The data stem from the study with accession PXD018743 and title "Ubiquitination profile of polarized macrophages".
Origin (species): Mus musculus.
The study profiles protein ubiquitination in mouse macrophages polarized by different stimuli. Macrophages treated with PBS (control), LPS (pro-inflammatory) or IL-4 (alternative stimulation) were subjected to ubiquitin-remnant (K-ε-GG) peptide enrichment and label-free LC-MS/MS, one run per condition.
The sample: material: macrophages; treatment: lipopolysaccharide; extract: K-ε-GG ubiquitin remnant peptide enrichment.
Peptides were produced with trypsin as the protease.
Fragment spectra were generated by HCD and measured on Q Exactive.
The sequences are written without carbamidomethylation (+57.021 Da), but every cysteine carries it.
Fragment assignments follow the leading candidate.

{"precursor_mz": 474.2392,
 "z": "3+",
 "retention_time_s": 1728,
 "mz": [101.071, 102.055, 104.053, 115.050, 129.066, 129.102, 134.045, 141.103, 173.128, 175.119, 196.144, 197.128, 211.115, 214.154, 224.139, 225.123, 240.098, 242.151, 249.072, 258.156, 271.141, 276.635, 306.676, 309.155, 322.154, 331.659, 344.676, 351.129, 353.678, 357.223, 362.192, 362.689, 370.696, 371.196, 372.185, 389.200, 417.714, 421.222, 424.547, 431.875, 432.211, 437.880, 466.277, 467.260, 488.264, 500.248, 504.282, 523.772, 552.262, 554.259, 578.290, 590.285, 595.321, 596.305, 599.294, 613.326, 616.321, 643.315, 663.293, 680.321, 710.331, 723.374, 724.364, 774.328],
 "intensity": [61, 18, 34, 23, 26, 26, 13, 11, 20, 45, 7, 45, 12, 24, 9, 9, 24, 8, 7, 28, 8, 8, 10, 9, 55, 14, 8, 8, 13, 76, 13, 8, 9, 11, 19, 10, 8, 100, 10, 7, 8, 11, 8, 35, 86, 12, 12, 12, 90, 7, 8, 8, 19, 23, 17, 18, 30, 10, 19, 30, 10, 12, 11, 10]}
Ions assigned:
* 421.222 = y3
* 552.262 = y4
* 488.264 = y4-CH4SO
* 357.223 = y3-CH4SO
* 101.071 = a1
* 322.154 = y2
* 175.119 = y1
* 467.260 = b3-NH3
* 104.053 = imm(M)
* 616.321 = y5-CH4SO
* 680.321 = y5
* 258.156 = y2-CH4SO
* 214.154 = a2
* 596.305 = b4-NH3
* 595.321 = b4-H2O
* 663.293 = y5-NH3
* 372.185 = internal-K[GG]E
* 102.055 = imm(E)
* 613.326 = b4
* 362.192 = b5-H2O^2
* 211.115 = y3^2
* 500.248 = internal-K[GG]EQ
* 723.374 = b5-H2O
* 371.196 = b5^2
* 724.364 = b5-NH3
* 224.139 = b2-H2O
* 225.123 = b2-NH3
* 276.635 = y4^2
* 590.285 = y8^2
* 466.277 = b3-H2O
* 242.151 = b2
What it could be:
1. QLK[GG]EQQMVM[Oxidation]R, probability 99%
Modifications: a diglycine remnant of ubiquitin on K3 and oxidation on M9
Calculated mass: 1419.6963 Da
Bond coverage: 7 of 9